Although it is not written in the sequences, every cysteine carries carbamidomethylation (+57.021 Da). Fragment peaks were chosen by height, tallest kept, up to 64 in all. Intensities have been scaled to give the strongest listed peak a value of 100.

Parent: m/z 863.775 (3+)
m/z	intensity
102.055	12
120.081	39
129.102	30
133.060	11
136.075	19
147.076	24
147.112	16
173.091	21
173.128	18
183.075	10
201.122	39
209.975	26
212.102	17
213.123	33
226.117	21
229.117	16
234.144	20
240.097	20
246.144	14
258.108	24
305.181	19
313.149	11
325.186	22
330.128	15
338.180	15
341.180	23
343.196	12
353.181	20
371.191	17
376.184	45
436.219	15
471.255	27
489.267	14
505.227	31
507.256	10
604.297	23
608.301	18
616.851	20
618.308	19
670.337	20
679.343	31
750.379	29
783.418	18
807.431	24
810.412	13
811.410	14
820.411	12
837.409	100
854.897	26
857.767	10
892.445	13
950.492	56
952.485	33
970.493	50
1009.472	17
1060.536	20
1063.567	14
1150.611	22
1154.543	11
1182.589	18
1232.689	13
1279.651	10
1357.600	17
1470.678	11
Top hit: EAGLVSHIYPDKESLISAATAMASK - almost certain
Modified residues: none | Monoisotopic mass: 2588.3156 Da | Share of listed intensity explained: 61% | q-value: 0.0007 | Source protein: Delta(3,5)-Delta(2,4)-dienoyl-CoA isomerase, mitochondrial (LOC116297115, A0A6P8I096) | Precursor neutral mass: 2588.303 Da | Stretches of unproven order: E1-G3, S6-I8, P10-D11
Marked peaks: 102.06 [a1+], 129.10 [y1-H2O+], 136.08 [Imm-Y], 147.11 [y1+], 173.09 [a2+], 173.13 [internal SL-CO], 183.08 [b2-H2O+], 201.12 [internal SL], 234.14 [y2+], 240.10 [b3-H2O+], 258.11 [b3+], 305.18 [y3+], 338.18 [internal SHI], 341.18 [internal PDK], 343.20 [a4+], 353.18 [b4-H2O+], 371.19 [b4+], 436.22 [y4+], 507.26 [y5+], 608.30 [y6+], 670.34 [internal PDKESL], 679.34 [y7+], 750.38 [y8+], 807.43 [b8+], 810.41 [y16++], 811.41 [b15-H2O++], 820.41 [b15++], 837.41 [y9+], 857.77 [parent-H2O+++], 950.49 [y10+], 952.49 [b9-H2O+], 970.49 [b9+], 1060.54 [y20++], 1063.57 [y11+], 1150.61 [y12+], 1182.59 [b11+], 1279.65 [y13+]

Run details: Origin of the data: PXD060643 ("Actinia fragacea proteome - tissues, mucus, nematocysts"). Sample from Actinia fragacea. Experimental condition: extract: SDT buffer protein extract, trypsin digest. Proteins were cut into peptides with trypsin. Instrument and fragmentation method: Q Exactive HF, HCD.